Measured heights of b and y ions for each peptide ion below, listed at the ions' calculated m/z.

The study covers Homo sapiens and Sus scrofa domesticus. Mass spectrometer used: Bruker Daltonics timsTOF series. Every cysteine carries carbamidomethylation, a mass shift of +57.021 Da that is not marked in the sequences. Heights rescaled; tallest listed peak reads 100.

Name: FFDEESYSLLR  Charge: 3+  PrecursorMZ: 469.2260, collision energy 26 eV
488.319(100) "y(4)"
651.382(65) "y(5)"
410.171(48) "b(3)"
326.195(43) "y(5)++"
295.144(35) "b(2)"
288.203(34) "y(2)"
401.287(31) "y(3)"
539.214(28) "b(4)"
738.414(19) "y(6)"
755.288(18) "b(6)"
996.500(17) "y(8)"
1005.384(17) "b(8)"
668.256(11) "b(5)"
867.457(9) "y(7)"
1111.527(4) "y(9)"

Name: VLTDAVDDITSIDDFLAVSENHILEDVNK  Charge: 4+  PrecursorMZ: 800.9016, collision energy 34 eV
314.207(100) "b(3)"
541.285(71) "y(9)++"
1036.021(61) "y(18)++"
599.340(60) "b(6)"
734.376(60) "y(13)++"
1130.558(54) "b(11)"
717.378(50) "y(6)"
605.807(43) "y(10)++"
1301.630(43) "y(23)++"
649.323(42) "y(11)++"
1081.564(37) "y(9)"
714.367(37) "b(7)"
1130.061(36) "y(20)++"
261.156(34) "y(2)"
790.918(33) "y(14)++"
830.462(32) "y(7)"
921.965(31) "y(16)++"
829.394(30) "b(8)"
698.857(26) "y(12)++"
1210.606(26) "y(10)"
475.251(24) "y(4)"
1043.526(20) "b(10)"
1079.537(19) "y(19)++"
942.478(15) "b(9)"
500.271(6) "b(5)"
979.479(5) "y(17)++"

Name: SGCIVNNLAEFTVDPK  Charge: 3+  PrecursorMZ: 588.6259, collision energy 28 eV
244.166(100) "y(2)"
706.377(79) "y(6)"
559.309(70) "y(5)"
517.244(65) "b(5)"
1058.494(65) "b(10)"
458.261(61) "y(4)"
359.193(58) "y(3)"
418.175(56) "b(4)"
730.393(51) "y(13)++"
906.457(49) "y(8)"
835.420(44) "y(7)"
631.287(43) "b(6)"
745.330(42) "b(7)"
305.091(40) "b(3)"
858.414(36) "b(8)"
929.451(33) "b(9)"
1133.584(31) "y(10)"

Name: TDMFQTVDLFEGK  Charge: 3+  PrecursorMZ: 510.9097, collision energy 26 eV
657.824(100) "y(11)++"
348.122(91) "b(3)"
495.191(89) "b(4)"
708.356(89) "y(6)"
480.245(88) "y(4)"
807.425(88) "y(7)"
938.392(80) "b(8)"
593.329(78) "y(5)"
724.297(74) "b(6)"
623.249(65) "b(5)"
908.472(58) "y(8)"
204.134(46) "y(2)"
333.177(30) "y(3)"

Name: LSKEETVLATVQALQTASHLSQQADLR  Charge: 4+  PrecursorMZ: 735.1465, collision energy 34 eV
663.842(100) "y(12)++"
883.961(83) "y(16)++"
688.351(79) "b(6)"
288.203(78) "y(2)"
784.413(69) "y(14)++"
486.274(62) "b(9)++"
819.932(59) "y(15)++"
450.755(57) "b(8)++"
458.261(57) "b(4)"
1019.537(56) "y(19)++"
933.495(51) "y(17)++"
984.019(51) "y(18)++"
727.871(48) "y(13)++"
1067.559(44) "y(9)"
474.267(42) "y(4)"
971.541(38) "b(9)"
787.420(34) "b(7)"
817.416(34) "y(7)"
1168.626(32) "b(22)++"
900.504(31) "b(8)"
1326.676(27) "y(12)"
930.500(21) "y(8)"
1154.591(20) "y(10)"

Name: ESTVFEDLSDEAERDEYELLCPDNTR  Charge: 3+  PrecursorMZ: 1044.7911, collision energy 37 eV
602.289(100) "y(5)"
438.206(47) "y(7)++"
875.404(41) "y(7)"
1106.477(41) "y(18)++"
1129.485(41) "b(19)++"
1072.943(33) "b(18)++"
505.237(33) "y(4)"
926.890(32) "b(16)++"
390.210(30) "y(3)"
1220.532(28) "y(20)++"
1186.027(24) "b(20)++"
318.130(18) "b(3)"
762.320(5) "y(6)"

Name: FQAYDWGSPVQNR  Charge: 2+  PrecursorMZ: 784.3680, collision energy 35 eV
757.395(100) "y(7)"
613.342(50) "y(5)"
347.171(46) "b(3)"
276.134(33) "b(2)"
625.262(32) "b(5)"
700.374(31) "y(6)"
1058.501(22) "y(9)"
955.394(18) "b(8)"
943.474(18) "y(8)"
417.220(18) "y(3)"
811.341(18) "b(6)"
510.235(16) "b(4)"
1292.602(16) "y(11)"
868.362(15) "b(7)"
1221.565(13) "y(10)"
516.289(9) "y(4)"
289.162(7) "y(2)"
1052.447(4) "b(9)"
1279.574(2) "b(11)"
1151.516(2) "b(10)"

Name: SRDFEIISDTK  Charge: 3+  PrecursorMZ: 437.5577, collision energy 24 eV
748.362(100) "b(6)"
635.278(79) "b(5)"
563.304(61) "y(5)"
359.167(49) "b(3)"
450.219(42) "y(4)"
948.479(38) "b(8)"
248.160(37) "y(2)"
363.187(37) "y(3)"
861.446(30) "b(7)"
676.388(28) "y(6)"
506.236(24) "b(4)"
318.143(14) "b(5)++"

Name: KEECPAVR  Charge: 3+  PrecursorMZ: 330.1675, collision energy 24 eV
442.277(100) "y(4)"
387.187(90) "b(3)"
345.224(88) "y(3)"
274.187(67) "y(2)"
715.308(48) "b(6)"
547.218(46) "b(4)"

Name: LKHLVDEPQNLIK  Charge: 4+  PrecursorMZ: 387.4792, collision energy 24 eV
466.764(100) "b(8)++"
353.716(71) "b(6)++"
242.186(54) "b(2)"
835.467(51) "b(7)"
260.197(51) "y(2)"
418.237(51) "b(7)++"
615.382(45) "y(5)"
373.281(39) "y(3)"
706.425(39) "b(6)"
591.398(38) "b(5)"
492.329(37) "b(4)"
487.324(34) "y(4)"
841.478(28) "y(7)"
379.245(7) "b(3)"
1168.657(7) "y(10)"